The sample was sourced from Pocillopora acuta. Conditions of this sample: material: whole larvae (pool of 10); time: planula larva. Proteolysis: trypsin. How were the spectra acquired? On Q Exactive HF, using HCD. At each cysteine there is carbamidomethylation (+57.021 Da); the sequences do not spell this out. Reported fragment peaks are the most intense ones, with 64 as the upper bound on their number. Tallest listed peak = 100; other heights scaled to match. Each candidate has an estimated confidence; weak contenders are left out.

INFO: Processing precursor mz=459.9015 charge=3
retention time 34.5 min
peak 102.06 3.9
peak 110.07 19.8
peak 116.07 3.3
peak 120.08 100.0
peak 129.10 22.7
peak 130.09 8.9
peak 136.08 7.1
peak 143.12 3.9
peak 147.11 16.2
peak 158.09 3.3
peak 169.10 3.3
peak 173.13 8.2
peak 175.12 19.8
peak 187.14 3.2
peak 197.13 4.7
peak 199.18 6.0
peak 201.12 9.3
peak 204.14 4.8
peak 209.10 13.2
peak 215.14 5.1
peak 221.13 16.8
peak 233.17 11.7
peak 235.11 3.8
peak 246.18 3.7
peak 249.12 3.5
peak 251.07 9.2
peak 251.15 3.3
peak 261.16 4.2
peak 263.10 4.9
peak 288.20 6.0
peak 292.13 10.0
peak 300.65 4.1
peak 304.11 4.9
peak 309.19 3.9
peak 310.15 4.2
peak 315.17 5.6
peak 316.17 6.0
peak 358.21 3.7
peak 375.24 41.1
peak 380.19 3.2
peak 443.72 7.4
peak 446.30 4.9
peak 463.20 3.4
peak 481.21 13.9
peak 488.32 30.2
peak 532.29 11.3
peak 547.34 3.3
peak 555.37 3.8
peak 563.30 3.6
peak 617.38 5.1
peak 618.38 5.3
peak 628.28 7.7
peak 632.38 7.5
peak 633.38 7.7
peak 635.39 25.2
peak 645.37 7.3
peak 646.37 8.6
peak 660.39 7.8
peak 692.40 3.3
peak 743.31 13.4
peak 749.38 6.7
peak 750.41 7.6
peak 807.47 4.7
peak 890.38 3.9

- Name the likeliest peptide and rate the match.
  {"AHTGNFDFLSLR": "99%"}

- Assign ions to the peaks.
  175.12	y1 +R
288.20	y2 +L
375.24	y3 +S
488.32	y4 +L
635.39	y5 +F
750.41	y6 +D
209.10	b2 +AH
310.15	b3 +T
481.21	b5 +GN
628.28	b6 +F
743.31	b7 +D
890.38	b8 +F
158.09	y1-17
358.21	y3-17
617.38	y5-18
309.19	y5-18^2
292.13	b3-18
463.20	b5-18
173.13	int(LS-28)
201.12	int(LS)
233.17	int(FL-28)
235.11	int(FD-28)
261.16	int(FL)
263.10	int(FD)
110.07	H immonium
120.08	F immonium

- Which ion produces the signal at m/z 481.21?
  That peak, m/z 481.21, is b5: the first 5 residues (AHTGN), charge 1+.

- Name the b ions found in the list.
  b2, b3, b5, b6, b7 and b8.

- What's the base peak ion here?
  m/z 120.08 is identified as F immonium, representing the immonium ion of phenylalanine.